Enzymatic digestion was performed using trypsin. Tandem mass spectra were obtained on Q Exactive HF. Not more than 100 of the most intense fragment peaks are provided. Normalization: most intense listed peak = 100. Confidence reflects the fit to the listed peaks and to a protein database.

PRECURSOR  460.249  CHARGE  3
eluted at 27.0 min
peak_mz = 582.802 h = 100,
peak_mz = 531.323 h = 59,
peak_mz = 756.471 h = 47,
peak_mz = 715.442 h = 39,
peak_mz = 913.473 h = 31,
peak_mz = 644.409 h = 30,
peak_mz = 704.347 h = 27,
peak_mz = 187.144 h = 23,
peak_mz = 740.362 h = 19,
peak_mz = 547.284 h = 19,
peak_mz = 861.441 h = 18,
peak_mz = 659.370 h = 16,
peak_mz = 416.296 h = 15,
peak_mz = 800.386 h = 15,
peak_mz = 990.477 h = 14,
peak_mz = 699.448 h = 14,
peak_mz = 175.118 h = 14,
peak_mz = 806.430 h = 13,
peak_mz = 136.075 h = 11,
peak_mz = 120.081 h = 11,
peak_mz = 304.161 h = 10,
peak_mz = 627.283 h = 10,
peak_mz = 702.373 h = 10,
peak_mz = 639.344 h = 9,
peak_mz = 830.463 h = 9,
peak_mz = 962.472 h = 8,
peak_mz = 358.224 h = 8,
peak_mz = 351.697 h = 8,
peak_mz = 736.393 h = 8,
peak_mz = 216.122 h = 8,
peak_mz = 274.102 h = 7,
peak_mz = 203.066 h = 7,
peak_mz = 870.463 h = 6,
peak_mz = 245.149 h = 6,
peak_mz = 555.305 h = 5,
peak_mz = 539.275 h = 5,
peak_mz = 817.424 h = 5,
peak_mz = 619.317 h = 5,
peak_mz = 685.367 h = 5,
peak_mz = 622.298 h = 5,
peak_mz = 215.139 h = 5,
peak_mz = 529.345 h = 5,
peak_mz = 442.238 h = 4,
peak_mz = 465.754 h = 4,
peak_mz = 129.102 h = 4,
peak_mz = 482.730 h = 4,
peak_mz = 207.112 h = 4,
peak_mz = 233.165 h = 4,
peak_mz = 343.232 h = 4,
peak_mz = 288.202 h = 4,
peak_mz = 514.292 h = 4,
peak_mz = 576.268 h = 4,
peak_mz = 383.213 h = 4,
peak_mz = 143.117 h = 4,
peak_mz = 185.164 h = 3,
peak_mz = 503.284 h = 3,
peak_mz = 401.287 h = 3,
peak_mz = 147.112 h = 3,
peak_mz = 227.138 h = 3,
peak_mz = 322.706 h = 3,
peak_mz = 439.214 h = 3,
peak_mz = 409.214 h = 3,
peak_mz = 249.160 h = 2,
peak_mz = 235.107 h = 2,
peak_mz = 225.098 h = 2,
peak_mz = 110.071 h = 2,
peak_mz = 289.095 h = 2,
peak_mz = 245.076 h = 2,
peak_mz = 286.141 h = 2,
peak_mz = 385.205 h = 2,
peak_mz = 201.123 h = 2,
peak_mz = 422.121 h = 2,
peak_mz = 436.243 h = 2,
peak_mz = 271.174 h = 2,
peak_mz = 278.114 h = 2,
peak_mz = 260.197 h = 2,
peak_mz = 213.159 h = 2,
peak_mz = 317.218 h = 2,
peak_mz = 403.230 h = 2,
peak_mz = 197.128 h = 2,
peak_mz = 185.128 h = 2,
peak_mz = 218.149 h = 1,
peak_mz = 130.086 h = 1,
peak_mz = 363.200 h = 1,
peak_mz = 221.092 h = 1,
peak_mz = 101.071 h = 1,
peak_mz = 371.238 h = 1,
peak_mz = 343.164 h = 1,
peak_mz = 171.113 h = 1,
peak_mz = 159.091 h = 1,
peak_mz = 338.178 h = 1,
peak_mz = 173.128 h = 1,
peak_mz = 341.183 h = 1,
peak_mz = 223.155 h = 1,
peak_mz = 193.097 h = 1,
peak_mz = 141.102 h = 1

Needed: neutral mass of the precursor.
The neutral mass is 1377.725 Da, from (m/z − 1.00728) × 3.

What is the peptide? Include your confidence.
1. TLAYLDRLEER - 0.99

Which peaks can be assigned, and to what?
- 175.118: y_1
- 304.161: y_2
- 351.697: y_5²⁺
- 409.214: y_6²⁺
- 465.754: y_7²⁺
- 547.284: y_8²⁺
- 582.802: y_9²⁺
- 639.344: y_10²⁺
- 215.139: b_2
- 685.367: y_5-NH3
- 800.386: y_6-NH3
- 913.473: y_7-NH3
- 197.128: b_2-H2O
- 187.144: a_2
- 136.075: Imm-Y

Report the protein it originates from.
Uncharacterized protein (PPAR00522_LOCUS22304, A0A7S0VQ68, Polytomella parva), residues 575 to 585; number of other genes with the same peptide: 1.

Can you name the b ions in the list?
b2.